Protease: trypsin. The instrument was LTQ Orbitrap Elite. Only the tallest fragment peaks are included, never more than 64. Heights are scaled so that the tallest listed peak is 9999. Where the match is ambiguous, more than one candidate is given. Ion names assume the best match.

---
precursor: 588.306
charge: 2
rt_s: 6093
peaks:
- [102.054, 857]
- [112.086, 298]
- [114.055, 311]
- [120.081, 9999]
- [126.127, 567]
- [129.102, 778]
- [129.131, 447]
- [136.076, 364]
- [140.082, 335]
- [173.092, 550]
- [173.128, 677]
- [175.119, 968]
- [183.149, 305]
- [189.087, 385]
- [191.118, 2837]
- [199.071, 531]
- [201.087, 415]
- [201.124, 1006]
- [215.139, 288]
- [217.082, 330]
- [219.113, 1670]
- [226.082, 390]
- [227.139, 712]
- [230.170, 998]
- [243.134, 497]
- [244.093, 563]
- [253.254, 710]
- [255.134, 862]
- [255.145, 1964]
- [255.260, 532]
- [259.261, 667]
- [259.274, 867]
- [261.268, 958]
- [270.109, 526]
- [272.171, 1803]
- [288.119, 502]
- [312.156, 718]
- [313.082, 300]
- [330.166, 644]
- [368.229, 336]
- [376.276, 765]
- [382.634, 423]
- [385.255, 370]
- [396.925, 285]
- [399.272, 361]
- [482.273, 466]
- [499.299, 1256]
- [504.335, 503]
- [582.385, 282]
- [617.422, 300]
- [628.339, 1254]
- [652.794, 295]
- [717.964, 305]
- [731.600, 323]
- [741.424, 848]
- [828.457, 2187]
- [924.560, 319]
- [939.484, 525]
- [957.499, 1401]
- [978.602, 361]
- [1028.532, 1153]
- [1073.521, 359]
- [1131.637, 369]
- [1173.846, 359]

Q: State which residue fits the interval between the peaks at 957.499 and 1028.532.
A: Between the peaks lies a gap of 71.033, matching alanine (A), for which the residue mass is 71.037.

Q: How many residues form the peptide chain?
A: 10 residues in total.

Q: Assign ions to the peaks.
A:
- y(1), 175.119
- y(2), 272.171
- y(3), 385.255
- y(4), 499.299
- y(5), 628.339
- y(6), 741.424
- y(7), 828.457
- y(8), 957.499
- y(9), 1028.532
- b(2), 219.113
- y(2)-NH3, 255.145
- y(3)-NH3, 368.229
- y(4)-NH3, 482.273
- y(8)-H2O, 939.484
- a(2), 191.118
- int AE-CO, 173.092
- int SL-CO, 173.128
- int ES-CO, 189.087
- int ES-H2O, 199.071
- int AE, 201.087
- int SL, 201.124
- int LE-CO, 215.139
- int ES, 217.082
- int EN-H2O, 226.082
- int LE, 243.134
- int EN, 244.093
- int AES-H2O, 270.109
- int AES, 288.119
- int ESL-H2O, 312.156
- int ESL, 330.166
- E immonium, 102.054
- R-NH3 immonium, 112.086
- F immonium, 120.081

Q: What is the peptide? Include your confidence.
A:
#1 FAESLENLPR - almost certain, 99%

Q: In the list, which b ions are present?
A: b2.

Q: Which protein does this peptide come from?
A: T-complex protein 1 subunit theta (MGAL_10B079740, A0A8B6CDY5), residues 441 to 450.

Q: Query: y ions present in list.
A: y1, y2, y3, y4, y5, y6, y7, y8 and y9.

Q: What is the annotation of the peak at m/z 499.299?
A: m/z: 499.299 | Ion: y(4) | Description: the last 4 residues (NLPR), charge 1+